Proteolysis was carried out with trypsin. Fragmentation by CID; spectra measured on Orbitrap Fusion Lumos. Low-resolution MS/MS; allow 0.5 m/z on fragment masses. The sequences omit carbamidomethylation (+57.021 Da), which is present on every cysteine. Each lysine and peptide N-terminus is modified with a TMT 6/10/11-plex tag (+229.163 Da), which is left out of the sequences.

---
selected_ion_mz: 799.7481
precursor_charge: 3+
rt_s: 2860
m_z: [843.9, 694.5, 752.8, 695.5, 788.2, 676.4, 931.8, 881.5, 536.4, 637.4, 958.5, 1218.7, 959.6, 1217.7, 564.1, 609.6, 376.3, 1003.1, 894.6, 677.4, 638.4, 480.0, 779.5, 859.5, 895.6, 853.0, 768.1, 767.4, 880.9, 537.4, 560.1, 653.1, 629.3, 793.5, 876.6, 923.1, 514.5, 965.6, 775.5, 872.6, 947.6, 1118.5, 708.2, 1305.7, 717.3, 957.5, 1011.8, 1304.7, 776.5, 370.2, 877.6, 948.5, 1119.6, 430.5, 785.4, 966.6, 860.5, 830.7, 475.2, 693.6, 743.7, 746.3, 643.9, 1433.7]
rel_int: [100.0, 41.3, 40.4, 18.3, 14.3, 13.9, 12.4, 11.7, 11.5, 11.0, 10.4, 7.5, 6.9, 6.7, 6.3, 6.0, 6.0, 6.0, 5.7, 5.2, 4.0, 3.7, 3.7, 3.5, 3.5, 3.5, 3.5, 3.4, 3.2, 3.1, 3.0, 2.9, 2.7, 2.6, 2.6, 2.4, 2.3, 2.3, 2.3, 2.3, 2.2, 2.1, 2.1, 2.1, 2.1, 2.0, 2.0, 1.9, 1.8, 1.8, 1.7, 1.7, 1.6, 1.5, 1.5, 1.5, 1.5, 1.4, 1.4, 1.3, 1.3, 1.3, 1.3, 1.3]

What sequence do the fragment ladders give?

Precursor m/z 799.7481 at 3+ works out to 2396.222 Da neutral mass.

The y ladder begins at 19.018 (water plus a proton) and is read from the C-terminus:
y1 376.3: +357.3 = K(+229.16)
y2 536.4: +160.1 = C(+57.02)
y3 637.4: +101.0 = T
y4 694.5: +57.1 = G
y5 793.5: +99.0 = V
y6 894.6: +101.1 = T
y7 965.6: +71.0 = A
Gap between the last y ion and the whole peptide (MH+): 1431.6 = a stretch that the mass alone does not identify

In the b series, reading runs from the N-terminus and begins at a proton (1.007):
b ion 859.5: +858.5 = a stretch that the mass alone does not identify
b ion 958.5: +99.0 = V
b ion 1118.5: +160.0 = C(+57.02)
b ion 1217.7: +99.2 = V
b ion 1304.7: +87.0 = S

The complement of y 965.6 lies 127.9 from b 1304.7: Q

That gives (858.5 Da)VCVSQATVGTCK; these steps do not settle the rest.

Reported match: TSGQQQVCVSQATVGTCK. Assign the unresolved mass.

- (tmt)-TSGQQQ: calculated 858.440, observed 858.5
Total: 2396.219 Da calculated, 2396.222 Da from the precursor.

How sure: near certain, 99%
Labelled peaks: y1 376.3 | y2 536.4 | y2 13C 537.4 | y3 637.4 | y3 13C 638.4 | y4-H2O 676.4 | y4 694.5 | y4 13C 695.5 | b12++ 752.8 | y5-H2O 775.5 | y5 793.5 | b6 859.5 | b6 13C 860.5 | y6-H2O 876.6 | y6-H2O 13C 877.6 | y6 894.6 | y6 13C 895.6 | b16++ 931.8 | y7-H2O 947.6 | y7-H2O 13C 948.5 | b7 958.5 | b7 13C 959.6 | y7 965.6 | y7 13C 966.6 | b8 1118.5 | b8 13C 1119.6 | b9 1217.7 | b10 1304.7